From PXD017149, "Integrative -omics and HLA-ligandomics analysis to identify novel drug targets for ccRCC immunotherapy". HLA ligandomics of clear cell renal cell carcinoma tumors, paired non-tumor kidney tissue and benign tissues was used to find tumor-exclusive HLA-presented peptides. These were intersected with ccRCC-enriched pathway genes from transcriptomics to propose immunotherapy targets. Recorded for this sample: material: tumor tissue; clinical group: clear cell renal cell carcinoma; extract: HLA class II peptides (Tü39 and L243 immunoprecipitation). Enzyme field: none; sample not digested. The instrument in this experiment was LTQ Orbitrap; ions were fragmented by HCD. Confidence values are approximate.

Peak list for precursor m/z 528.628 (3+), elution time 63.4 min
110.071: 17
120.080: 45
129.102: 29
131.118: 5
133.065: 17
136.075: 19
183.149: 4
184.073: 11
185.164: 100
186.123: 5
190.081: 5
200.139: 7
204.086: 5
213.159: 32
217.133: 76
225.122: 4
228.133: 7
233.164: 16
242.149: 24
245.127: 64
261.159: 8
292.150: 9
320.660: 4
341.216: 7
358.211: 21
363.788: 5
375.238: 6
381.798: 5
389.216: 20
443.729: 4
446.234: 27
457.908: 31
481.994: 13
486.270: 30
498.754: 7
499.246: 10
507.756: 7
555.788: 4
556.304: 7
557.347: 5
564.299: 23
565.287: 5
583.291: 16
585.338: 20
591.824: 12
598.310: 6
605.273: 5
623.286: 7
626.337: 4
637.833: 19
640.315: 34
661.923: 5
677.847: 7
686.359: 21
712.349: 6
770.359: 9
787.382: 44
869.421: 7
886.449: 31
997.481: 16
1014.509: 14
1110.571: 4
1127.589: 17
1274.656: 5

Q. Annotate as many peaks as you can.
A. 110.071 is immonium H | 120.080 is immonium F | 185.164 is a2 | 186.123 is int GK | 190.081 is y2 | 200.139 is int KA | 213.159 is b2 | 217.133 is int PF-CO | 228.133 is int QV | 233.164 is int FL-CO | 242.149 is int LQ | 245.127 is int PF | 261.159 is int FL | 292.150 is y6 2+ | 320.660 is y7 2+ | 341.216 is int LQV | 358.211 is int PFL | 389.216 is y4 | 443.729 is y9 2+ | 446.234 is y5 | 457.908 is y13 3+ | 486.270 is int PFLQ | 499.246 is y10-NH3 2+ | 507.756 is y10 2+ | 555.788 is y11-NH3 2+ | 564.299 is y11 2+ | 583.291 is y6 | 585.338 is int PFLQV | 623.286 is y7-NH3 | 637.833 is y12 2+ | 640.315 is y7 | 677.847 is y13-NH3 2+ | 686.359 is y13 2+ | 770.359 is y8-NH3 | 787.382 is y8 | 869.421 is y9-NH3 | 886.449 is y9 | 997.481 is y10-NH3 | 1014.509 is y10 | 1110.571 is y11-NH3 | 1127.589 is y11 | 1274.656 is y12

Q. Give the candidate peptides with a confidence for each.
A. IVPFLQVFGHGKANG
Certainty: secure, 99%